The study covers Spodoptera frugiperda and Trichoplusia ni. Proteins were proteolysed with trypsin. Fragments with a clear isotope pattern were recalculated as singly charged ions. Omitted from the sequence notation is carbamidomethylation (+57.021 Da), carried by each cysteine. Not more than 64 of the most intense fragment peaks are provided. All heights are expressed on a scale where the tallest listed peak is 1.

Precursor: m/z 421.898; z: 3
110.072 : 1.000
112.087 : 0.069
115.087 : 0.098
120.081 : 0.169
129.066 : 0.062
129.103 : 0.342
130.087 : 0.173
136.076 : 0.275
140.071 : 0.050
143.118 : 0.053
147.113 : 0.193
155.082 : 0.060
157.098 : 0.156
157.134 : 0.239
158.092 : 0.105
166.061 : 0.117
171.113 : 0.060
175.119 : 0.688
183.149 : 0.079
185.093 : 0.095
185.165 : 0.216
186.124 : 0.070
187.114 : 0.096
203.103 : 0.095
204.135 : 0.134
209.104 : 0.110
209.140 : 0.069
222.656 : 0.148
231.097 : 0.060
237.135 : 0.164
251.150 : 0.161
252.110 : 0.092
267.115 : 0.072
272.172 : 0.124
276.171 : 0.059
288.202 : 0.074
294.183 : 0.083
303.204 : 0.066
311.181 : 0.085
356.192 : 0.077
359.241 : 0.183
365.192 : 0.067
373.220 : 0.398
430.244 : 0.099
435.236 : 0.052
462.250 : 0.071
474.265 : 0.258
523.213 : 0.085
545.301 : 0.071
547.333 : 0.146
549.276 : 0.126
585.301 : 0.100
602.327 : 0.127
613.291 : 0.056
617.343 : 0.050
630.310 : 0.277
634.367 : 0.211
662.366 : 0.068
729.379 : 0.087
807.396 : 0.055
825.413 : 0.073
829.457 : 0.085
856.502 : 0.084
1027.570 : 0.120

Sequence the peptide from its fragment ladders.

At charge 3+, a precursor m/z of 421.898 gives a neutral mass of 1262.672 Da.

y fragments, read from the C-terminus, starting with one water and one proton (19.018):
y1 175.119: +156.101 = R
y2 276.171: +101.052 = T
y3 373.220: +97.049 = P
y4 474.265: +101.045 = T
y5 602.327: +128.062 = Q
y7 829.457: +227.130 = tentatively A + R, or L/I + N, or Q + V, order unknown
From the last y ion to the whole peptide (MH+): 434.22 = an unassigned stretch

With a proton (1.007) as the starting point, the b ladder from the N-terminus reads:
b2 185.093: +184.086 = tentatively P + S, order unknown
b4 435.236: +250.143 = tentatively H + L/I, order unknown
b5 549.276: +114.040 = N
b6 662.366: +113.090 = L/I

From these steps alone: <gap 184.086><gap 250.143>NLQTPTR. Leu and Ile weigh the same, so both are written L.

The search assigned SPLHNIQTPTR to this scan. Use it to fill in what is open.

SP weighs 184.085, for the gap of 184.086.
LH weighs 250.143, for the gap of 250.143.
Peptide mass: 1262.673 Da (calculated).

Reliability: confident
What each peak is: imm. H 110.072; imm. R-NH3 112.087; a2 157.098; y1-NH3 158.092; y1 175.119; b2 185.093; y3++ 187.114; y2 276.171; y3-NH3 356.192; int(LHN) 365.192; y3 373.220; b4 435.236; int(PLHN) 462.250; y4 474.265; b5 549.276; y5-NH3 585.301; y5 602.327; a6 634.367; b6 662.366; y7 829.457